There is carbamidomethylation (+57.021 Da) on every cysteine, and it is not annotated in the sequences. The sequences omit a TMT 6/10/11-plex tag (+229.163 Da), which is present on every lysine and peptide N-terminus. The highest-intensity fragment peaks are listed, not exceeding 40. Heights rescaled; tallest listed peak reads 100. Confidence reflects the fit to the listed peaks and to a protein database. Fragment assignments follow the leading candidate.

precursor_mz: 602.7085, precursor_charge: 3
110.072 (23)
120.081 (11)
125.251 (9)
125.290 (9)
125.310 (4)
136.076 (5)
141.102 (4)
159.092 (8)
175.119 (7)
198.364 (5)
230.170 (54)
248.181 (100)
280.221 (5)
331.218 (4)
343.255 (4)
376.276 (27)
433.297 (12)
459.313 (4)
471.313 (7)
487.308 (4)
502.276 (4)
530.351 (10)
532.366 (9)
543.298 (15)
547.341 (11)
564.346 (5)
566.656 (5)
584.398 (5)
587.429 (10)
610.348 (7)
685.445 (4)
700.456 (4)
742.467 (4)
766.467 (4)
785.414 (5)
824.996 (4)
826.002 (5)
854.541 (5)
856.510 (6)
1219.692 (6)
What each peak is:
376.28 y1 +K
433.30 y2 +G
532.37 y3 +V
766.47 y5 +SF
1219.69 y10
610.35 y10²⁺
587.43 b1 +K
564.35 b7²⁺
120.08 imm(F)
230.17 tag ion
Suggested sequence: KPPSATSFVGK
Reliability: very strong, 99%
Formula: C75[13C]12H143N16[15N]3O21
Error: +0.9 ppm
Source protein: Telomerase RNA component interacting RNase (trir, A0A8C5B795)
Species: Gadus morhua

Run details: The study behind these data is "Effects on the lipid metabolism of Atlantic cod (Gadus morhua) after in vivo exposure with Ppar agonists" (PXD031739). Derived from Gadus morhua. Juvenile male Atlantic cod were injected with the Ppar agonists WY-14,643 or GW501516 at low and high dose, or with solvent control. Liver proteomics with TMT 10-plex labelling was used to study effects on lipid metabolism. Conditions of this sample: material: liver. The digest was prepared with trypsin. Measured on Q Exactive (HCD).